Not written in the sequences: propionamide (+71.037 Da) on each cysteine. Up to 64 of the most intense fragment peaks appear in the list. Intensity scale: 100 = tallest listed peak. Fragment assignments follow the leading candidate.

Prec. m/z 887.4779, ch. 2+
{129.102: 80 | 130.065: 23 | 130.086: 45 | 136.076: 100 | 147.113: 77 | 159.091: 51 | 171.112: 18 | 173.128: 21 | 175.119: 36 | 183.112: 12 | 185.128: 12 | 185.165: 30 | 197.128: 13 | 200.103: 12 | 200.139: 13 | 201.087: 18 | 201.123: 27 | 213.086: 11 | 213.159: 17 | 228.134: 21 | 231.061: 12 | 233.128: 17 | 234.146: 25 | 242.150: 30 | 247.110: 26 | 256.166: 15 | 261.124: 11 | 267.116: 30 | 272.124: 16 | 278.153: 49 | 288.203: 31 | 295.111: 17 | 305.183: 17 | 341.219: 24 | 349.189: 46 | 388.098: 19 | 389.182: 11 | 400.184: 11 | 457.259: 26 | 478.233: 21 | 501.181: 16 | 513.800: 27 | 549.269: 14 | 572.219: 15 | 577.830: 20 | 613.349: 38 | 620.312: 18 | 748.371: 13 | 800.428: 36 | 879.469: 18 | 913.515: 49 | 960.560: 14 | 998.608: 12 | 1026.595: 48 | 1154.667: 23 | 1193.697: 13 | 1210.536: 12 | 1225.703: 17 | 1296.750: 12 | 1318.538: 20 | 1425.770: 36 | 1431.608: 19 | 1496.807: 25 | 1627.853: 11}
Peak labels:
129.10  y1-H2O
130.09  y1-NH3
147.11  y1
171.11  int VA
173.13  int VT-CO
183.11  int VT-H2O
200.10  int QA
201.09  int AE
201.12  int VT
228.13  int VAG
242.15  int IQ
261.12  y2-NH3
272.12  int AAE
278.15  y2
349.19  y3
400.18  int QAAE
457.26  b9²⁺
478.23  y4
513.80  b10²⁺
549.27  y5
577.83  b11²⁺
613.35  b12²⁺
620.31  y6
748.37  y7
800.43  b8
913.52  b9
1026.60  b10
1154.67  b11
1225.70  b12
1425.77  b14
1496.81  b15
1627.85  b16
Interpretation: RVAGSVTELIQAAEAMK (0.99)
Modifications: none; Elemental formula: C75H132N22O25S; Calculated monoisotopic mass: 1772.9455 Da; Precursor error: -2.4 ppm; Share of listed intensity explained: 57%; Cleavages seen: 9 of 16; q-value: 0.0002; Protein match: Talin-1 (TLN1, Q9Y490); Residues: 2275-2291; Stretches of unproven order: R1-E8

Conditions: The sample comes from Homo sapiens. Sample details: material: cerebral thrombus; clinical group: acute ischemic stroke with large vessel occlusion; treatment: mechanical thrombectomy; extract: gel portion 130-40 kDa, in-gel tryptic digest. The peptides result from digestion with trypsin. Peptides were fragmented with HCD and the spectra were recorded on Q Exactive.